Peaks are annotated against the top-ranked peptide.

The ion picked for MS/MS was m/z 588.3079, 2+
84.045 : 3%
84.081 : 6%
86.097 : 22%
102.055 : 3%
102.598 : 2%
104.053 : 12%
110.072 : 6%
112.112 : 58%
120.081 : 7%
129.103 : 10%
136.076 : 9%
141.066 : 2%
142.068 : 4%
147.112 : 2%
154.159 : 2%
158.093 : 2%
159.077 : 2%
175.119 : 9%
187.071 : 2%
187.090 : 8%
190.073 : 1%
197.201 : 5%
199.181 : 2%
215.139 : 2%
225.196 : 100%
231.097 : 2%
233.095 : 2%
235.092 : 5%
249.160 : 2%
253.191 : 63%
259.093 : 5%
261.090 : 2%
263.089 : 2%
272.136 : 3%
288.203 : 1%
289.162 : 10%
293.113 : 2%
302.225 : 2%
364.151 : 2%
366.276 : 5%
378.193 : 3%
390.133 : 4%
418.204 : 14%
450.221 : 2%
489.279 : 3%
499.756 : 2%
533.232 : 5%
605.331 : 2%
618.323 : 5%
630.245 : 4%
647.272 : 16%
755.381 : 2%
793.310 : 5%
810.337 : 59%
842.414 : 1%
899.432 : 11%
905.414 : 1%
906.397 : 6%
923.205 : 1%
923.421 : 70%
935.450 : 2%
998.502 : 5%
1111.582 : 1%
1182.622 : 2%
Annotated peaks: {"175.119": "y1 +R", "289.162": "y2 +N", "418.204": "y3 +E", "533.232": "y4 +D", "647.272": "y5 +N", "810.337": "y6 +Y", "923.421": "y7 +I", "253.191": "b2 +[+26.0157]-LL", "366.276": "b3 +I", "158.093": "y1-NH3", "272.136": "y2-NH3", "630.245": "y5-NH3", "793.310": "y6-NH3", "905.414": "y7-H2O", "906.397": "y7-NH3", "112.112": "a1", "225.196": "a2", "84.045": "Imm-E-H2O", "86.097": "Imm-L/I", "102.055": "Imm-E", "136.076": "Imm-Y"}
Candidate: [+26.0157]-LLIYNDENR (80%)
Observed mass: 1174.601 Da

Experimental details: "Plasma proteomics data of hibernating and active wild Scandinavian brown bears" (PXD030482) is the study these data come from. The sample under study is from Ursus arctos arctos. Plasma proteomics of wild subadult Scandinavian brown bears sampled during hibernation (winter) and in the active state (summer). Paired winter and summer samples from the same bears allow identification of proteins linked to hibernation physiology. The digesting enzyme was trypsin. The instrument in this experiment was Q Exactive HF; ions were fragmented by HCD.